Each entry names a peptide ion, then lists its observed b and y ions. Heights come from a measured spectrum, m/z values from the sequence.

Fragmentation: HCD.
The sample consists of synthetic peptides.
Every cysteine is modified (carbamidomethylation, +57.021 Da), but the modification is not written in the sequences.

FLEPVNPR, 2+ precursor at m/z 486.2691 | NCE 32
(261.1598 25) [b2]
(272.1717 14) [y2]
(291.6715 12) [y5++]
(386.2146 8) [y3]
(390.2024 2) [b3]
(485.2831 5) [y4]
(582.3358 100) [y5]
(711.3784 53) [y6]
(824.4625 7) [y7]

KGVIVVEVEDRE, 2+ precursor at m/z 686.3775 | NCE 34
(148.0604 13) [y1]
(186.1237 18) [b2]
(285.1921 55) [b3]
(304.1616 50) [y2]
(398.2762 52) [b4]
(419.1885 29) [y3]
(497.3446 32) [b5]
(548.2311 10) [y4]
(596.4130 9) [b6]
(612.8510 4) [b11++]
(647.2995 37) [y5]
(725.4556 5) [b7]
(776.3421 48) [y6]
(824.5240 2) [b8]
(875.4105 94) [y7]
(953.5666 3) [b9]
(974.4789 100) [y8]
(1068.5935 2) [b10]
(1087.5630 54) [y9]
(1186.6313 12) [y10]
(1243.6528 37) [y11]

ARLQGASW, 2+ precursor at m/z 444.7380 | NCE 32
(205.0972 100) [y1]
(228.1455 11) [b2]
(292.1292 72) [y2]
(341.2296 4) [b3]
(469.2881 25) [b4]
(526.3096 42) [b5]
(597.3467 83) [b6]
(684.3787 83) [b7]

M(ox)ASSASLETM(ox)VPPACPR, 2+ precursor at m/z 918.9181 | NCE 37
(175.1190 4) [y1]
(219.0798 27) [b2]
(272.1717 10) [y2]
(306.1118 8) [b3]
(393.1439 1) [b4]
(432.2024 7) [y3]
(464.1810 2) [b5]
(503.2395 2) [y4]
(551.2130 1) [b6]
(600.2922 13) [y5]
(697.3450 100) [y6]
(796.4134 13) [y7]
(943.4488 3) [y8]
(1044.4965 7) [y9]
(1173.5391 6) [y10]
(1286.6232 1) [y11]
(1373.6552 4) [y12]